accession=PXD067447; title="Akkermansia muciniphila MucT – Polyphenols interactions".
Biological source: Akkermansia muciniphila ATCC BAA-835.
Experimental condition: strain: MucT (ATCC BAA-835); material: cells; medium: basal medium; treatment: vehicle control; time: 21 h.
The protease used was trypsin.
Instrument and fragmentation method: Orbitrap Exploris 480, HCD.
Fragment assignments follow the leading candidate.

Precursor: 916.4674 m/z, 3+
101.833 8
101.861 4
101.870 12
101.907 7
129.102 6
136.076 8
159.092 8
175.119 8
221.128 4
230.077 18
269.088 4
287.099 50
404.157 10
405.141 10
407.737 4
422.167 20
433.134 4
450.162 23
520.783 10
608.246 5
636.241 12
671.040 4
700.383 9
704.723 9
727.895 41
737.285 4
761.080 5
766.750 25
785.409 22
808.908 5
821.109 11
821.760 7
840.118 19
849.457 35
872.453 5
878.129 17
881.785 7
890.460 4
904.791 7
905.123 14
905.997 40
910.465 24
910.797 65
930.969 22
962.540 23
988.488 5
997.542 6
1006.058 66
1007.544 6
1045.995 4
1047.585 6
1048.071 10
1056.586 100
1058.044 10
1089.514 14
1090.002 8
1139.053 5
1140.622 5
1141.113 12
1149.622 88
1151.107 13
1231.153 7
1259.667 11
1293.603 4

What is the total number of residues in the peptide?
The peptide is 23 residues long.

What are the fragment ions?
imm(Y) (136.076), imm(W) (159.092), y1+ (175.119), b2+ (230.077), b3-H2O+ (269.088), b3+ (287.099), y6++ (407.737), a4+ (422.167), b4-NH3+ (433.134), b4+ (450.162), y8++ (520.783), a5+ (608.246), b5+ (636.241), y12++ (727.895), b6+ (737.285), y13++ (785.409), y20+++ (821.109), y14++ (849.457), y22+++ (878.129), y15++ (905.997), p-H2O+++ (910.465), p-NH3+++ (910.797), y16++ (962.540), y17-NH3++ (997.542), y17++ (1006.058), y18-NH3++ (1048.071), y18++ (1056.586), y19-H2O++ (1140.622), y19-NH3++ (1141.113), y19++ (1149.622), y20++ (1231.153), y21++ (1259.667), b11+ (1293.603)

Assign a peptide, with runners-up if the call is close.
DNGYWTSLLKDSQAKPERLNQQR
Posterior probability: 0.99
Not ruled out: n/a